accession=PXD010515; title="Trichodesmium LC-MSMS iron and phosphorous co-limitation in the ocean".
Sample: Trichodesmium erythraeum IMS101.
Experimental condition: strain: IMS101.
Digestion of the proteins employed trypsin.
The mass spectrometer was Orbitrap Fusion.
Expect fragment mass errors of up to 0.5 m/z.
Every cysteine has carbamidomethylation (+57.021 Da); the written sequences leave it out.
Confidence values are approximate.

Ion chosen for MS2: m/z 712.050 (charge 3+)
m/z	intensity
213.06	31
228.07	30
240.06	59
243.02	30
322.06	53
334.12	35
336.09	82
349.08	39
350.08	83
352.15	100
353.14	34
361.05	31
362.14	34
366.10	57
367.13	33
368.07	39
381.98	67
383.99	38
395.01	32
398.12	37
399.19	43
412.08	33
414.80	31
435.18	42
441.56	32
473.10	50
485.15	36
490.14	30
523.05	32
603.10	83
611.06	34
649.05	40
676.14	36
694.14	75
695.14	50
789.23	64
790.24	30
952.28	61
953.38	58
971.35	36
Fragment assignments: 361.05 (y3) | 490.14 (y4) | 603.10 (y5) | 789.23 (y7) | 790.24 (y7 isotope) | 952.28 (y8)
Top candidate: QGQLEALTEVLYSVLESVR
Reliability: 0.90
Modified residues: none; Formula: C94H156N24O32; Share of listed intensity explained: 16%; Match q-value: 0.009; Source protein: Methionine--tRNA ligase (metG, Q114L1); Position in protein: 445-463; Species: Trichodesmium erythraeum; Order not shown by the fragments: Q1-L11, S13-V14, S17-R19